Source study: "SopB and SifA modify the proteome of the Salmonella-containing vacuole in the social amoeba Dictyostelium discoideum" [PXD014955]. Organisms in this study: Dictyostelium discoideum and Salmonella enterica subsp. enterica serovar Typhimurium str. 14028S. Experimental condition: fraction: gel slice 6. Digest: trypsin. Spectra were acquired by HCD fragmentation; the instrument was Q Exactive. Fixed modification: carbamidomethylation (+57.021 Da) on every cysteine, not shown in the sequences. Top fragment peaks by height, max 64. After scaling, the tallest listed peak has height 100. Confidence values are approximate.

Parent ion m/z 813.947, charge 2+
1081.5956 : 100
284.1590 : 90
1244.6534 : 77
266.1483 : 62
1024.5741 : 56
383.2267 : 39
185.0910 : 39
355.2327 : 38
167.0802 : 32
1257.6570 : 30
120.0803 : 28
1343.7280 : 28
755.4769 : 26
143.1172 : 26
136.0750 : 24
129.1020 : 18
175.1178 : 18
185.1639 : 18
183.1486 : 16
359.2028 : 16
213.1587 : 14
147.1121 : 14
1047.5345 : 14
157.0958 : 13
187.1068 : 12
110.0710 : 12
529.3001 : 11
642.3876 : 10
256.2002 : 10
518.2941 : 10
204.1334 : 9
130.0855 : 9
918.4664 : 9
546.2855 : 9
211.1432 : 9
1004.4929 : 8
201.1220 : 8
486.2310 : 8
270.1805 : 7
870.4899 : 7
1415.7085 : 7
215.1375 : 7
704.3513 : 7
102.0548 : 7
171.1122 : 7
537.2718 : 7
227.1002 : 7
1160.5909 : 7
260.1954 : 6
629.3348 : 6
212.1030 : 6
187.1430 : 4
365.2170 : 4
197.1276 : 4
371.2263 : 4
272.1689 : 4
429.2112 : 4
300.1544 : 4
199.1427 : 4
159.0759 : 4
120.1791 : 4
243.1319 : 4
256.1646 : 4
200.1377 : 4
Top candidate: PSVVYGPGDILGISPR
Confidence: firm, 99%
PTMs: none; Calculated monoisotopic mass: 1625.8777 Da; Share of listed intensity explained: 71%; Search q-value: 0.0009; Species: Dictyostelium discoideum; Measured neutral mass: 1625.879 Da
Fragment annotation: y11 = 1081.5956; b3 = 284.1590; y12 = 1244.6534; b3-H2O = 266.1483; y10 = 1024.5741; b4 = 383.2267; b2 = 185.0910; a4 = 355.2327; b2-H2O = 167.0802; y13 = 1343.7280; y7 = 755.4769; internal LG-CO = 143.1172; imm Y = 136.0750; y1 = 175.1178; y3 = 359.2028; a2 = 157.0958; internal SV = 187.1068; y5 = 529.3001; y6 = 642.3876; a5 = 518.2941; b5 = 546.2855; internal IS = 201.1220; y8 = 870.4899; internal LG = 171.1122; internal GPG = 212.1030; b4-H2O = 365.2170; internal LGIS = 371.2263; y2 = 272.1689; internal VV = 199.1427; a3 = 256.1646